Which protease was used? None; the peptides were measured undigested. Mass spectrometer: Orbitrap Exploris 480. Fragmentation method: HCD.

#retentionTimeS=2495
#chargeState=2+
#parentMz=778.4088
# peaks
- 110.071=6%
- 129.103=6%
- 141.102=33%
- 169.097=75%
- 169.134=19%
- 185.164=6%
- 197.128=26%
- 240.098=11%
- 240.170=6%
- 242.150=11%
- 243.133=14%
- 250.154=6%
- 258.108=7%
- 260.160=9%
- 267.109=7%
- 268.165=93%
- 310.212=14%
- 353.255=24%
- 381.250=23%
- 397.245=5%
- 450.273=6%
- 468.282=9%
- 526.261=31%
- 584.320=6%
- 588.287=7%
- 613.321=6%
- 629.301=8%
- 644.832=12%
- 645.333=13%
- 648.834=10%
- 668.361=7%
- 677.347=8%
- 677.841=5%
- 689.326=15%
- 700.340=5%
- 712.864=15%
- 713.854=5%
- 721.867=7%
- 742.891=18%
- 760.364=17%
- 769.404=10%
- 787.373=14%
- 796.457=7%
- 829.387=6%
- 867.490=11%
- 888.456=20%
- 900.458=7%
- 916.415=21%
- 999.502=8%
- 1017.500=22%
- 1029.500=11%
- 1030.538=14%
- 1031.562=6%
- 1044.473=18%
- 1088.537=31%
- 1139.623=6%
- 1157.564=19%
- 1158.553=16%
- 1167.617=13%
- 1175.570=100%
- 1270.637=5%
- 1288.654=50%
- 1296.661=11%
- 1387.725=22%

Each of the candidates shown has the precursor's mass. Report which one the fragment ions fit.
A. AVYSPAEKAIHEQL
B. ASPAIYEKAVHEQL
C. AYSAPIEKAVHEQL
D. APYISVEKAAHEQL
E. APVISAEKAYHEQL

Chosen: E (APVISAEKAYHEQL).

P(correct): 0.99
Fragment annotation: 110.071 (H immonium) | 141.102 (a2) | 169.097 (b2) | 169.134 (int. PV-CO) | 197.128 (int. PV) | 240.098 (int. EQ-H2O) | 240.170 (a3) | 242.150 (y2-H2O) | 243.133 (y2-NH3) | 250.154 (b3-H2O) | 258.108 (int. EQ) | 260.160 (y2) | 267.109 (int. HE) | 268.165 (b3) | 310.212 (int. PVI) | 353.255 (a4) | 381.250 (b4) | 397.245 (int. PVIS) | 450.273 (b5-H2O) | 468.282 (b5) | 526.261 (y4) | 588.287 (y10++) | 644.832 (y11++) | 645.333 (y11++ isotope) | 648.834 (b12++) | 668.361 (b7) | 689.326 (y5) | 712.864 (b13++) | 742.891 (y13++) | 760.364 (y6) | 769.404 (prec-H2O++) | 796.457 (b8) | 867.490 (b9) | 888.456 (y7) | 1017.500 (y8) | 1088.537 (y9) | 1139.623 (a11) | 1157.564 (y10-H2O) | 1158.553 (y10-NH3) | 1167.617 (b11) | 1175.570 (y10) | 1270.637 (y11-H2O) | 1288.654 (y11) | 1296.661 (b12) | 1387.725 (y12)